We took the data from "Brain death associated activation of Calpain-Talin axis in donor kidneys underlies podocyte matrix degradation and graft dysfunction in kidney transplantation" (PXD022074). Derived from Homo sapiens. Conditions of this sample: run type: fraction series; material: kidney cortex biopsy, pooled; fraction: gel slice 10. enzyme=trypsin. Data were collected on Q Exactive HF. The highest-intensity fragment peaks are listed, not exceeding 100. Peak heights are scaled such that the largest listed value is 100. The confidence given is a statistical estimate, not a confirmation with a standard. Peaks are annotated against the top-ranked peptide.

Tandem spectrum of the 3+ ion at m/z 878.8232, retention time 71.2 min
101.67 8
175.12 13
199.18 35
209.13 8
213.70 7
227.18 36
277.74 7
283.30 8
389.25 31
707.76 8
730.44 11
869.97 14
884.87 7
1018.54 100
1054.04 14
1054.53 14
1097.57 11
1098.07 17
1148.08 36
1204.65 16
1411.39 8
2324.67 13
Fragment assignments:
- y18++, 1018.54
- b2, 227.18
- a2, 199.18
- y3, 389.25
- y20++ isotope, 1098.07
- y22++, 1204.65
- y15++, 869.97
- y1, 175.12
- y6, 730.44
- y20++, 1097.57
Sequence: LLLTSAPSLATSPAFRYDLLDLTR (90%)
Elemental formula: C120H196N30O36
Calculated monoisotopic mass: 2633.4429 Da
Precursor mass error: +1.9 ppm
Matched intensity: 67%
Bond coverage: 7 of 23
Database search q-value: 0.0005
Protein match: Alpha-N-acetylglucosaminidase (NAGLU, P54802)
Taxon: Homo sapiens
Precursor neutral mass: 2633.448 Da